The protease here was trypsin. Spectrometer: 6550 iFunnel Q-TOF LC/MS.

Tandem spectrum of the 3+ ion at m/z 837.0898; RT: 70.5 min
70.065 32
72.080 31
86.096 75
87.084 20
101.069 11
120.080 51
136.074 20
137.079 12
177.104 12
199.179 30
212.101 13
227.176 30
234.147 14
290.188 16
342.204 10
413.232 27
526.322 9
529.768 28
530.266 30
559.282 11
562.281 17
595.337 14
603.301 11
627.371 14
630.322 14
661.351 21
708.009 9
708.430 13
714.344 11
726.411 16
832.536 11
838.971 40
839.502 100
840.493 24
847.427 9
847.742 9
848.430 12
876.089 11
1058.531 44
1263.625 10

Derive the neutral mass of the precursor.
2508.248 Da [(m/z − 1.00728) × 3].

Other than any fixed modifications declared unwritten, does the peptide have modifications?
No, there is none to report.

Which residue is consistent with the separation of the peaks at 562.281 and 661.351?
Taking the difference yields 99.070, in agreement with valine (V), residue mass 99.068.

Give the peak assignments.
234.147 y2 +SK, 562.281 y5 +DVN, 661.351 y6 +V, 847.427 y7 +W, 1058.531 y9 +PN, 529.768 y9^2, 603.301 y10^2 +F, 227.176 b2 +II, 342.204 b3 +D, 413.232 b4 +A, 526.322 b5 +L, 627.371 b6 +T, 708.430 b7-H2O, 199.179 a2, 212.101 internal PN, 70.065 imm(P), 72.080 imm(V), 86.096 imm(L/I), 101.069 imm(Q), 120.080 imm(F), 136.074 imm(Y), 530.266 y9^2 13C

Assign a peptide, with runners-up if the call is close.
* IIDALTVTEQYGFPNWVDVNSK, 0.99

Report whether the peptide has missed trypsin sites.
None were missed.